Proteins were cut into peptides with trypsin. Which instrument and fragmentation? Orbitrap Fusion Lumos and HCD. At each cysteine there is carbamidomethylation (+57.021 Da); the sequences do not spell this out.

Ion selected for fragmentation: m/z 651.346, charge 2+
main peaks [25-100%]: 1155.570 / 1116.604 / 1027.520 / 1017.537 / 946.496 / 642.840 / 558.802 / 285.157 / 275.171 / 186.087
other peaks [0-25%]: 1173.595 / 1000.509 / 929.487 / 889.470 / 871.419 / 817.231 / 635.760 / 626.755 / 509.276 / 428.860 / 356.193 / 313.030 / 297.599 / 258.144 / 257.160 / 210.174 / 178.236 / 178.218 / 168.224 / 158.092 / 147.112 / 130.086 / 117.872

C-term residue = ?
It is lysine (K).

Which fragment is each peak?
  147.112 y1
  275.171 y2
  889.470 y7
  946.496 y8
  1017.537 y9
  509.276 y9 2+
  1116.604 y10
  558.802 y10 2+
  186.087 b2
  285.157 b3
  356.193 b4
  1027.520 b10
  1155.570 b11
  130.086 y1-NH3
  258.144 y2-NH3
  929.487 y8-NH3
  1000.509 y9-NH3
  158.092 a2
  257.160 a3
  642.840 p-NH3 2+

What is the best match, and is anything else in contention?
NAVAGVRETEQK [secure]

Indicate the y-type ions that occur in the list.
y1, y2, y7, y8, y9 and y10.

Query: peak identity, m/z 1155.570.
That's b11 at m/z 1155.570, in other words the first 11 residues (NAVAGVRETEQ), charge 1+.

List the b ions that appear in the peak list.
b2, b3, b4, b10 and b11.